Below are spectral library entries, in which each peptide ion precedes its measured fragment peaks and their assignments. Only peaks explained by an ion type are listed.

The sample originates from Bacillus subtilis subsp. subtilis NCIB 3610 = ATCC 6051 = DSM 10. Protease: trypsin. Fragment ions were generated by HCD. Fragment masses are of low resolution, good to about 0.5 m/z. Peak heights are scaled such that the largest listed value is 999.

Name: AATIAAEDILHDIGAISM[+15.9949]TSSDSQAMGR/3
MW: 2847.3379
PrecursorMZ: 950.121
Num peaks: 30
226.13 653 b3-H2O
232.20 715 y2
244.08 770 b3
329.13 201 a4
339.20 600 b4-H2O
357.16 324 b4
363.18 446 y3
364.17 149 y3+i
410.22 355 b5-H2O
428.26 272 b5
434.09 449 y4
481.13 184 b6-H2O
499.10 170 b6
562.25 193 y5
628.14 170 b7
649.29 712 y6
650.18 238 y6+i
687.42 166 b14-H2O²⁺
696.36 422 b14²⁺
764.23 384 y7
765.30 230 y7+i
851.26 691 y8
920.34 147 y9-H2O
938.41 999 y9
939.37 389 y9+i
1022.35 159 y10-NH3
1039.40 979 y10
1040.38 575 y10+i
1106.43 172 b11
1186.35 212 y11
Confidence: 99%

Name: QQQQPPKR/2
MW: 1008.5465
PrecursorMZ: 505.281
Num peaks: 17
229.15 30 a2
239.07 71 b2-H2O
240.04 153 b2-NH3
257.03 106 b2
357.07 40 a3
368.04 158 b3-NH3
369.11 42 b3-NH3+i
385.17 97 b3
400.43 96 y3
401.33 32 y3+i
441.07 99 y7²⁺
495.24 36 b4-H2O
496.29 912 prec-H2O²⁺
497.15 999 y4
625.47 133 y5
626.33 35 y5+i
753.27 132 y6
Confidence: 99%

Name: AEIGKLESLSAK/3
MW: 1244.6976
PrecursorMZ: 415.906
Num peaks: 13
201.09 787 b2
218.19 232 y2
253.18 189 y5²⁺
305.15 458 y3
418.23 182 y4
438.54 438 y8²⁺
457.90 178 y9-H2O²⁺
467.00 979 y9²⁺
505.27 458 y5
523.58 999 y10²⁺
747.34 865 y7
748.36 465 y7+i
932.46 262 y9
Confidence: 99%

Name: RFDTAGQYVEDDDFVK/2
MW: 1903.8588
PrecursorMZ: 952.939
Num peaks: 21
228.01 212 y2-H2O
229.05 243 y2-NH3
246.15 999 y2
304.13 128 b2
393.15 584 y3
419.17 946 b3
420.15 333 b3+i
508.18 421 y4
520.11 384 b4
521.14 144 b4+i
574.23 184 b5-NH3
591.23 366 b5
592.14 162 b5+i
623.18 406 y5
624.19 133 y5+i
648.25 228 b6
738.19 196 y6
776.31 530 b7
939.48 607 b8
1038.35 498 b9
1167.47 263 b10
Confidence: 99%

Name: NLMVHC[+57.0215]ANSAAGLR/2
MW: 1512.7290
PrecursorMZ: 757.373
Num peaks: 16
228.16 780 b2
327.13 101 y3-H2O
331.17 170 a3
359.16 680 b3
458.12 102 b4
528.83 830 y10²⁺
574.16 108 y6
595.14 108 b5
643.87 240 y12²⁺
688.30 124 y7
919.33 990 y9
920.44 235 y9+i
1056.45 999 y10
1057.44 357 y10+i
1155.51 358 y11
1156.55 146 y11+i
Confidence: 99%